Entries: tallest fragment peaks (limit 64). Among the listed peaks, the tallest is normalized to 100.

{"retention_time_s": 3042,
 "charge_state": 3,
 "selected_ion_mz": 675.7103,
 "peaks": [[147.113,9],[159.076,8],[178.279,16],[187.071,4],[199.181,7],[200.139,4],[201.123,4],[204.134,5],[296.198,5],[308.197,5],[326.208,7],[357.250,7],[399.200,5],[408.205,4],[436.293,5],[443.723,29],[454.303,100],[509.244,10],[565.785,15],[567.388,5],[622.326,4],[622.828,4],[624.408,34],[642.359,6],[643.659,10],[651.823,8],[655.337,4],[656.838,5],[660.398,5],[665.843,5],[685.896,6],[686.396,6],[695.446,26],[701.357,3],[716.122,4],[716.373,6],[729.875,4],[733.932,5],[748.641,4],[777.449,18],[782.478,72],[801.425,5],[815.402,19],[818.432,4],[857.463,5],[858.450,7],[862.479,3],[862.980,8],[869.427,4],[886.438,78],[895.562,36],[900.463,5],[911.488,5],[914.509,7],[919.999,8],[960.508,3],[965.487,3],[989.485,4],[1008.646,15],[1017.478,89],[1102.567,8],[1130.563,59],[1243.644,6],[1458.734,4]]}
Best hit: (carb)-ELRASTNAMLISAGLPPLK - 0.30
Precursor neutral mass: 2024.109 Da
Interpreted peaks: y4 (454.303) | b9 (1017.478) | b8 (886.438) | y8 (782.478) | b10 (1130.563) | y9 (895.562) | y6 (624.408) | b8(2+) (443.723) | y7 (695.446) | b7 (815.402) | y10 (1008.646) | b10(2+) (565.785) | b9(2+) (509.244) | y1 (147.113) | int(AS) (159.076) | a10 (1102.567) | y3 (357.250) | b11 (1243.644) | int(LPP) (308.197) | b7-H2O(2+) (399.200) | b12-H2O(2+) (656.838) | y4-H2O (436.293) | b12(2+) (665.843) | y5 (567.388) | b11(2+)+i (622.828) | a9 (989.485) | int(IS) (201.123) | b14 (1458.734) | b14(2+) (729.875) | b11(2+) (622.326) | b7(2+) (408.205) | b6 (701.357)

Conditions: The study covers Homo sapiens and Mus musculus. Conditions of this sample: genotype: JMJD5 catalytically dead mutant. The digest was prepared with trypsin. Instrument used: Orbitrap Fusion Lumos. Fragmentation used: HCD.